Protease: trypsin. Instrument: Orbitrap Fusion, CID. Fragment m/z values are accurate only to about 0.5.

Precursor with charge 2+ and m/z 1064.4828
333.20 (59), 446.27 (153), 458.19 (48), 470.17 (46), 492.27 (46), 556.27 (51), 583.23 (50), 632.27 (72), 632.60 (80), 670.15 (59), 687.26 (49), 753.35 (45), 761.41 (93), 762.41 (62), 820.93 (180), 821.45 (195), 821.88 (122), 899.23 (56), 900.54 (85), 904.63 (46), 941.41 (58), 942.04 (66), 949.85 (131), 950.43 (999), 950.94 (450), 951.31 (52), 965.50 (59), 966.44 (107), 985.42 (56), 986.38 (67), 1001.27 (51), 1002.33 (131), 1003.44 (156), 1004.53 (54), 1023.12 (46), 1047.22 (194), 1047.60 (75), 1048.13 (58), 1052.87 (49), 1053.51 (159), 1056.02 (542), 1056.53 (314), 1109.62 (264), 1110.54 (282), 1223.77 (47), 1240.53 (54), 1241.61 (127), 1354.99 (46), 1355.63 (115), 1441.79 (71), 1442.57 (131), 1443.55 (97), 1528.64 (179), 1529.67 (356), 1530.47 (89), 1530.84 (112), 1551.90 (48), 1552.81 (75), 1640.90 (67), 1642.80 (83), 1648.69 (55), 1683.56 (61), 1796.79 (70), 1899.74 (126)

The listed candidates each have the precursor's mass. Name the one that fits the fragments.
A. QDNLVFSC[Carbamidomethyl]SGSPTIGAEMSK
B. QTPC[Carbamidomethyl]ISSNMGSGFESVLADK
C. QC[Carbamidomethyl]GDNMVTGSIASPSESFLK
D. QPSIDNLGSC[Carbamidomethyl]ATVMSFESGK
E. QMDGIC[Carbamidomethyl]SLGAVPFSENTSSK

QTPC[Carbamidomethyl]ISSNMGSGFESVLADK, candidate B. In terms of matched b and y ions, the counts are 1 for A, 14 for B, 2 for C, 2 for D and 2 for E.

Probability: 99%
Fragment matches: 333.20 [y3]; 446.27 [y4]; 632.60 [y6]; 761.41 [y7]; 965.50 [y9]; 1109.62 [y11]; 1240.53 [y12]; 1441.79 [y14]; 1528.64 [y15]; 821.45 [y16++]; 950.43 [y18++]; 687.26 [b6]; 470.17 [b4-NH3]; 583.23 [b5-NH3]; 670.15 [b6-NH3]; 1001.27 [b9-H2O]; 1002.33 [b9-NH3]